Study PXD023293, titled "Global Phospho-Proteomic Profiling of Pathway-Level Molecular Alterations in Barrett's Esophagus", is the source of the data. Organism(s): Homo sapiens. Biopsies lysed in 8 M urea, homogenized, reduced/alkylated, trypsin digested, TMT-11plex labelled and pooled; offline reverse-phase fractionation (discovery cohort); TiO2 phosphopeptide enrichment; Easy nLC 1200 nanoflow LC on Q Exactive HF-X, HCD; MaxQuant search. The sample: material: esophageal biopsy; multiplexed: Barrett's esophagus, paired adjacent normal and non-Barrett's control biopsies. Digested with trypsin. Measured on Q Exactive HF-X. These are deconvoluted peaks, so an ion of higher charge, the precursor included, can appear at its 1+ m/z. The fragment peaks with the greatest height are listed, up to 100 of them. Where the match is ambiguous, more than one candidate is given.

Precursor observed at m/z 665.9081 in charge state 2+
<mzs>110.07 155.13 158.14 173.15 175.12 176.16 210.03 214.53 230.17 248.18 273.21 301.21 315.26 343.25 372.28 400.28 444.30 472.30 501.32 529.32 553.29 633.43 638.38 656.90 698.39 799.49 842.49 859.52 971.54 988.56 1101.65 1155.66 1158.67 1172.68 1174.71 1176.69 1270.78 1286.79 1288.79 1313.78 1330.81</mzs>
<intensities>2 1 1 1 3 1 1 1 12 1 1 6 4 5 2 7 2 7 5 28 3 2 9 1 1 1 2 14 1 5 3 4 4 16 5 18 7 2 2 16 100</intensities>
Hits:
#1 (tmt)-IEPEK(tmt)TR, probability 0.95
Modifications: a TMT 6/10/11-plex tag on the N-terminus and a TMT 6/10/11-plex tag on K5; Calculated mass: 1329.8022 Da; Precursor mass error: -0.4 ppm; Bonds covered: 4 of 6; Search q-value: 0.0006; Protein match: Periplakin (PPL, O60437); Location: 559-565; Species: Homo sapiens
Annotated peaks: y1 at 175.12; intact tag at 230.17; a1 at 315.26; b1 at 343.25; a2 at 444.30; b2 at 472.30; y3 at 633.43; parent-H2O^2 at 656.90; b4 at 698.39; y5-NH3 at 842.49; y5 at 859.52; y6-NH3 at 971.54; y6 at 988.56; parent at 1330.81